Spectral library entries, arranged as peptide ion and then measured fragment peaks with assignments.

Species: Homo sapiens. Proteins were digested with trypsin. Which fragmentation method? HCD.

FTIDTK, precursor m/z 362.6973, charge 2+
1. 120.081   100 immonium F
2. 129.102   14 y1-H2O
3. 130.086   5 y1-NH3
4. 136.076   3
5. 147.113   11 y1
6. 149.023   2
7. 159.092   3
8. 176.107   33
9. 186.091   4
10. 187.144   8 internal-TI-CO
11. 189.087   1 internal-DT-CO
12. 197.129   2 internal-TI-H2O
13. 203.118   2
14. 212.139   1
15. 213.124   2
16. 215.139   4 internal-TI
17. 217.082   3 internal-DT
18. 221.128   28 a2
19. 229.118   4 internal-ID
20. 230.150   10 y2-H2O
21. 231.113   3 b2-H2O
22. 231.134   1 y2-NH3
23. 248.160   60 y2
24. 249.123   12 b2
25. 327.168   1
26. 330.166   7 internal-TID
27. 340.150   2
28. 344.196   2 b3-H2O
29. 345.176   4 y3-H2O
30. 431.215   3 internal-TIDT
31. 446.272   3
32. 458.262   4 y4-H2O
33. 476.272   27 y4
34. 559.308   4 y5-H2O
35. 577.319   38 y5
36. 587.303   5
37. 600.372   1
38. 609.334   2
Estimated probability: 0.95

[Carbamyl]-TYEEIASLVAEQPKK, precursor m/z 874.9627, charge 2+
1. 101.071   6 immonium Q
2. 110.072   11
3. 120.081   25
4. 129.102   33 y1-H2O
5. 130.087   13 y1-NH3
6. 136.076   69 immonium Y
7. 147.113   27 y1
8. 159.092   6
9. 169.134   7
10. 173.129   7 internal-SL-CO
11. 175.119   13
12. 187.144   6
13. 197.129   10
14. 200.102   8
15. 201.123   7 internal-SL
16. 215.139   10
17. 216.098   7
18. 226.155   26 internal-PK
19. 237.123   14
20. 241.082   7 internal-EE-H2O
21. 244.166   6
22. 259.092   35 internal-EE
23. 265.118   19 internal-YE-CO
24. 290.114   44 b2-H2O
25. 293.113   27 internal-YE
26. 308.124   17 b2
27. 372.186   9
28. 372.261   51 y3
29. 394.161   17
30. 409.171   6 a3
31. 420.141   6
32. 422.156   49 internal-YEE
33. 437.167   64 b3
34. 482.314   9
35. 483.294   15 y4-NH3
36. 500.322   13 y4
37. 506.262   8
38. 523.203   22
39. 549.308   10
40. 566.210   100 b4
41. 629.362   15 y5
42. 679.292   44 b5
43. 684.378   10
44. 700.399   45 y6
45. 750.328   22 b6
46. 799.468   51 y7
47. 802.929   6 y14++
48. 803.442   7
49. 819.351   14 b7-H2O
50. 831.443   19
51. 848.419   8
52. 853.457   14
53. 857.416   10
54. 866.446   8 p-NH3++
55. 890.435   7
56. 912.554   26 y8
57. 932.434   12 b8-H2O
58. 999.585   71 y9
59. 1070.622   96 y10
60. 1091.590   9
61. 1175.587   6
62. 1183.710   33 y11
63. 1312.751   20 y12
64. 1441.793   7 y13
Estimated probability: 0.99

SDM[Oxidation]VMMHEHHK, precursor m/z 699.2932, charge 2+
1. 110.072   28 immonium H
2. 119.100   6
3. 120.322   5
4. 121.387   5
5. 126.314   4
6. 130.087   6 y1-NH3
7. 140.976   5
8. 155.559   7
9. 180.409   5
10. 203.543   100
11. 258.100   6
12. 265.326   5
13. 266.161   19 y2-H2O
14. 284.172   29 y2
15. 350.102   29 b3
16. 421.233   9 y3
17. 449.169   12 b4
18. 566.264   12 y9-CH4SO++
19. 598.269   6 y9++
20. 598.764   6
21. 612.240   6
22. 658.294   6
23. 658.784   6
24. 667.296   48 p-CH4SO++
25. 687.330   20 y5
26. 690.287   12 p-H2O++
27. 756.812   6
28. 818.373   25 y6
29. 913.357   6 b8-CH4SO
30. 949.416   46 y7
31. 1048.482   11 y8
32. 1114.415   17 b9
33. 1404.651   7
Estimated probability: 0.99

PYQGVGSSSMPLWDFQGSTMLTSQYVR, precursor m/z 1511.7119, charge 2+
1. 101.071   12 immonium Q
2. 136.076   22 immonium Y
3. 138.055   10
4. 175.119   53 y1
5. 233.129   55 a2
6. 261.123   39 b2
7. 274.187   18 y2
8. 278.150   13
9. 285.156   16 internal-QGV
10. 292.129   13 internal-YQ
11. 325.150   11
12. 389.182   100 b3
13. 412.183   12
14. 437.251   33 y3
15. 446.204   69 b4
16. 500.250   10
17. 512.250   14 internal-PLWD
18. 517.278   50 a5
19. 528.244   13 b5-NH3
20. 543.235   16
21. 545.273   55 b5
22. 565.308   28 y4
23. 585.265   13 b6-NH3
24. 614.267   18
25. 652.341   57 y5
26. 671.313   14 b7-H2O
27. 685.303   17
28. 689.325   17 b7
29. 753.395   80 y6
30. 758.345   15 b8-H2O
31. 776.354   13 b8
32. 798.384   11
33. 827.367   17
34. 845.379   25 b9-H2O
35. 863.385   17 b9
36. 866.478   36 y7
37. 900.414   10
38. 918.436   27
39. 958.405   23
40. 976.418   41 b10-H2O
41. 994.432   37 b10
42. 997.514   26 y8
43. 1015.496   14
44. 1032.035   15
45. 1032.552   17
46. 1034.531   12
47. 1098.566   29 y9
48. 1185.589   21 y10
49. 1186.571   15 b12-H2O
50. 1204.574   18 b12
51. 1242.617   73 y11
52. 1370.666   32 y12
53. 1372.640   14 b13-H2O
54. 1373.639   15 b13-H2O iso1
55. 1391.651   12
56. 1503.228   19
57. 1503.698   29
58. 1505.658   14 b14
59. 1517.744   60 y13
60. 1632.773   44 y14
61. 1818.850   36 y15
62. 1820.822   17
63. 1877.874   40
64. 2029.005   81 y17
Estimated probability: 0.99